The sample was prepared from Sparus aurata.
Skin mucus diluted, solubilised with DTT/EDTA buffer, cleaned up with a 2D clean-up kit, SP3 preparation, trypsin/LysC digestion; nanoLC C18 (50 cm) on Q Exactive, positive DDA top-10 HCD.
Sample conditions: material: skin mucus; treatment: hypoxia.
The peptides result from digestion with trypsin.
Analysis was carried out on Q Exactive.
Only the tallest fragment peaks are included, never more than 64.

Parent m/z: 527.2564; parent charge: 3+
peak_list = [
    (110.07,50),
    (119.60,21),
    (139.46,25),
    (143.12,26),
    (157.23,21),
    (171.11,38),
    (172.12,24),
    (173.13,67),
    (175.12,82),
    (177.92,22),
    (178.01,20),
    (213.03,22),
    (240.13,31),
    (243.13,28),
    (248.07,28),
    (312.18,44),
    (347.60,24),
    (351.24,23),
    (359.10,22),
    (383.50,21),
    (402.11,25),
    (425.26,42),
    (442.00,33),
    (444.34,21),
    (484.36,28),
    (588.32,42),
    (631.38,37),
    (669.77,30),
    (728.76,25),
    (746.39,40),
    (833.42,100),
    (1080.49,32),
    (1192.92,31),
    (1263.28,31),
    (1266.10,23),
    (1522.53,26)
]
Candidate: LGSLESC(cam)SSAYLHR (0.99)
PTMs: carbamidomethylation on C7 | Elemental formula: C66H106N20O23S | Theoretical neutral mass: 1578.7460 Da | Mass error: +0.8 ppm | Explained intensity: 48% | Cleavages seen: 8 of 13 | Source protein: Desmoplakin b (LOC115591463, A0A671W225) | Position in protein: 848-861 | Protein's organism: Sparus aurata
Peak assignments: 110.07 is imm(H) | 143.12 is a2 | 171.11 is b2 | 175.12 is y1 | 240.13 is b3-18 | 243.13 is LE internal | 248.07 is SC(cam) internal | 312.18 is y2 | 425.26 is y3 | 588.32 is y4 | 746.39 is y6 | 833.42 is y7 | 1080.49 is y9